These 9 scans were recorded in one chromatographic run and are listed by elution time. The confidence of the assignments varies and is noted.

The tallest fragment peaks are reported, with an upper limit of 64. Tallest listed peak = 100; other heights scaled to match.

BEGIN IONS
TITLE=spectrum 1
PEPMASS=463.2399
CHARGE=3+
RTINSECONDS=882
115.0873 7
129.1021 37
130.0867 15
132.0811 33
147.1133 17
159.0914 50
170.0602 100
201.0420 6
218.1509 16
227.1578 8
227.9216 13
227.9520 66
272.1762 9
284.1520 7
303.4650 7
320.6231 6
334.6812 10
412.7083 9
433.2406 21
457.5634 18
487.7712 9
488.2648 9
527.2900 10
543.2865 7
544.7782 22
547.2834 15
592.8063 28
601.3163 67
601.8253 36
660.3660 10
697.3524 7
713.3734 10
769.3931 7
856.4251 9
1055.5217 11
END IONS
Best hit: WLRQEQNSQAK, 0.98
Share of listed intensity explained: 49%
Labelled peaks:
y(1)-H2O+: 129.1021
y(1)-NH3+: 130.0867
y(1)+: 147.1133
imm. W: 159.0914
y(2)+: 218.1509
a(2)+: 272.1762
b(4)-NH3++: 284.1520
b(6)-NH3++: 412.7083
y(4)+: 433.2406
precursor-NH3+++: 457.5634
int(LRQE): 527.2900
y(9)++: 544.7782
y(5)+: 547.2834
y(10)-NH3++: 592.8063
y(10)++: 601.3163
b(5)+: 713.3734

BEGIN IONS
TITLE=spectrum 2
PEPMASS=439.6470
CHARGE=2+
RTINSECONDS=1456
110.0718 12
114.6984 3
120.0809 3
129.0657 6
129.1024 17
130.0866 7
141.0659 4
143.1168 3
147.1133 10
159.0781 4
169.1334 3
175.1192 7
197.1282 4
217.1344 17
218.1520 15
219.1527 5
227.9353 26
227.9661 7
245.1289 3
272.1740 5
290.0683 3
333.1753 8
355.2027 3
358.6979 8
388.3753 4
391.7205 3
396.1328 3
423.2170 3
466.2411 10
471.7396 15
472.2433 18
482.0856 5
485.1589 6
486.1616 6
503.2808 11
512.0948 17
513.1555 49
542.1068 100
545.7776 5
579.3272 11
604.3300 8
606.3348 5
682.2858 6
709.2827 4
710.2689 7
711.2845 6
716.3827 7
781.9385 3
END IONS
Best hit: none found

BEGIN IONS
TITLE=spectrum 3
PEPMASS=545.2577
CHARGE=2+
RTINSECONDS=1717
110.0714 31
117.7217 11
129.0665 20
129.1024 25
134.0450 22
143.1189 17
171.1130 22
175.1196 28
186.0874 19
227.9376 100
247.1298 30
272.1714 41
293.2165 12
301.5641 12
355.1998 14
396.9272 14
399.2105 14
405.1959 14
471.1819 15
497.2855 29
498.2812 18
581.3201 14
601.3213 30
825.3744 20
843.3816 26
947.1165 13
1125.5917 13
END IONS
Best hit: unassigned

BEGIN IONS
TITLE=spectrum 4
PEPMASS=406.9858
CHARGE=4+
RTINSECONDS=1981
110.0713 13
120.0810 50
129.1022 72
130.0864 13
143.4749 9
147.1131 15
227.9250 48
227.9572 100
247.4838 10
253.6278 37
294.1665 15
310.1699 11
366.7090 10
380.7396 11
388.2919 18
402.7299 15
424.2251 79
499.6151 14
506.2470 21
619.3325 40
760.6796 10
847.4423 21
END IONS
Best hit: HRPDLIDFDKLKK, 0.95
Share of listed intensity explained: 70%
Labelled peaks:
imm. H: 110.0713
imm. F: 120.0810
y(1)-H2O+: 129.1022
y(1)-NH3+: 130.0864
y(1)+: 147.1131
b(4)++: 253.6278
b(2)+: 294.1665
b(5)++: 310.1699
b(6)++: 366.7090
y(6)-H2O++: 380.7396
y(3)+: 388.2919
precursor-NH3++++: 402.7299
b(7)++: 424.2251
b(4)+: 506.2470
b(5)+: 619.3325
b(7)+: 847.4423

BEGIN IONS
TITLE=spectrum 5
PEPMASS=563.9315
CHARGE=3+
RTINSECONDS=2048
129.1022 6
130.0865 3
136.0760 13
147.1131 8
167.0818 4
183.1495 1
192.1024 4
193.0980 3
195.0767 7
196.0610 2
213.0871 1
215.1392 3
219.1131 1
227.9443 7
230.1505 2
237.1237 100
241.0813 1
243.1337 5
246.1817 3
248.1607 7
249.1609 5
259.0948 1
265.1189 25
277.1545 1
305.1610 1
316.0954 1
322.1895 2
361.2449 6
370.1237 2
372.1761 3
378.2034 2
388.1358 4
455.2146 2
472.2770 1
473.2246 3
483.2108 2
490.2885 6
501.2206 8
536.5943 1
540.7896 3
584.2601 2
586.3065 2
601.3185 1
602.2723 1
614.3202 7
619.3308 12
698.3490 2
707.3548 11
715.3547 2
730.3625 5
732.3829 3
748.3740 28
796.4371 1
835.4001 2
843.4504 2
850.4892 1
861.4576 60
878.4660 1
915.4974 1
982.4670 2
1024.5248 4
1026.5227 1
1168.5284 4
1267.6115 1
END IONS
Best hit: no reliable match
Seems to contain ions of: TYLEEELTK, 2+, precursor 563.29. Ions: y(1)+ 147.1131, y(2)+ 248.1607, b(2)+ 265.1189, y(3)+ 361.2449, b(3)+ 378.2034, y(4)+ 490.2885, y(5)+ 619.3308, y(6)+ 748.3740, y(7)+ 861.4576, y(8)+ 1024.5248

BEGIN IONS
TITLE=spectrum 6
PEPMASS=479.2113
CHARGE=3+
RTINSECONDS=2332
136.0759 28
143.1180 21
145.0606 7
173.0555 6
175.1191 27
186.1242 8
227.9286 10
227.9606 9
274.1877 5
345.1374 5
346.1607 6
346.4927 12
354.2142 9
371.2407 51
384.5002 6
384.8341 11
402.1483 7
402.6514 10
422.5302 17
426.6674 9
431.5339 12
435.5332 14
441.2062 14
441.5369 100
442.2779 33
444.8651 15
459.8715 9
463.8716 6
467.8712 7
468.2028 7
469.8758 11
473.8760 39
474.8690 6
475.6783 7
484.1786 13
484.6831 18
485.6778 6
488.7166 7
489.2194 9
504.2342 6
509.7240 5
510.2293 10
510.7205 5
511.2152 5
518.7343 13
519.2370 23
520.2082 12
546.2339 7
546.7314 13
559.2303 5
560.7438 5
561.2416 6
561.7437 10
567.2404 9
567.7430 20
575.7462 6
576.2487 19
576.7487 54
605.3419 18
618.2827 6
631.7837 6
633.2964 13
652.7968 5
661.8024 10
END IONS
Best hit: unknown

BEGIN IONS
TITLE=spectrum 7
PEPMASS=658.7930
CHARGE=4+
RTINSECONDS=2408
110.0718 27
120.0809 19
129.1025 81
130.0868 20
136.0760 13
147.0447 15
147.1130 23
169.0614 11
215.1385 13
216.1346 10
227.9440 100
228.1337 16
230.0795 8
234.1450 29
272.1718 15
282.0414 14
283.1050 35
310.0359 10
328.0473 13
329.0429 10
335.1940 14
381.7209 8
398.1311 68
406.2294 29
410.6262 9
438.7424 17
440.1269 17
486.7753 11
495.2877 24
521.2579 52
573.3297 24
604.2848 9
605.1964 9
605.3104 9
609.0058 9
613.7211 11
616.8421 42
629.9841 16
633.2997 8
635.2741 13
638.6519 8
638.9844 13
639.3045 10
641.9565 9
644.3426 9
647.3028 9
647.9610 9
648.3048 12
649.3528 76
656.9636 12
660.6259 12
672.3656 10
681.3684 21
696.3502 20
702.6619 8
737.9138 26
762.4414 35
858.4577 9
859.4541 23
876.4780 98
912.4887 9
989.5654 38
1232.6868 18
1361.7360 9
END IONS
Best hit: not identified

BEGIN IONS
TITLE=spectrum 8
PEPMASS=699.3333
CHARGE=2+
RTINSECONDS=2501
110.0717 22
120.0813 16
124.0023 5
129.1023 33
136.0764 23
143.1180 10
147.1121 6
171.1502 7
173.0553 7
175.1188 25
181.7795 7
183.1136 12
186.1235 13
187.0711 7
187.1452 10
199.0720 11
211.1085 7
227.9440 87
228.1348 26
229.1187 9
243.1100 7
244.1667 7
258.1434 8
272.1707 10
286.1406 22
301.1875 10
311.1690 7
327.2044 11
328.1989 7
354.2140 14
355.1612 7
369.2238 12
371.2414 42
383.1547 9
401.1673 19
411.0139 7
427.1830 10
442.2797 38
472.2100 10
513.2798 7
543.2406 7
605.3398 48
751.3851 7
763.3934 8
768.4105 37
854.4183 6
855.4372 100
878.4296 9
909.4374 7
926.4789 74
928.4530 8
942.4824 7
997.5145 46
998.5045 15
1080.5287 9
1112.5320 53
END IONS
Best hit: no confident match

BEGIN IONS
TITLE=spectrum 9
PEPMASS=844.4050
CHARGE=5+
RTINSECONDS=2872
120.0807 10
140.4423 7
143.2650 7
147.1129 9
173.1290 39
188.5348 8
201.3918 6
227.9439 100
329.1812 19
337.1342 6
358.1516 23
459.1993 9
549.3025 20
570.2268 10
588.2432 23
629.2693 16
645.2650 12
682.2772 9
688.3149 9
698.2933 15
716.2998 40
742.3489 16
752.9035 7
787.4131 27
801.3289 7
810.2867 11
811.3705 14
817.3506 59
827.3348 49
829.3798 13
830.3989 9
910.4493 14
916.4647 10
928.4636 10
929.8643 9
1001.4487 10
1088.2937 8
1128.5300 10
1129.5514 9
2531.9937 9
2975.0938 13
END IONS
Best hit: unassigned

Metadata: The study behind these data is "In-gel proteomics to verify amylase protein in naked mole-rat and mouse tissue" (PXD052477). Species listed for the study: Mus musculus and Heterocephalus glaber. Sample details: extract: in-gel tryptic digest. Proteins were proteolysed with trypsin. Note that the data were acquired on Orbitrap Exploris 480 with HCD fragmentation.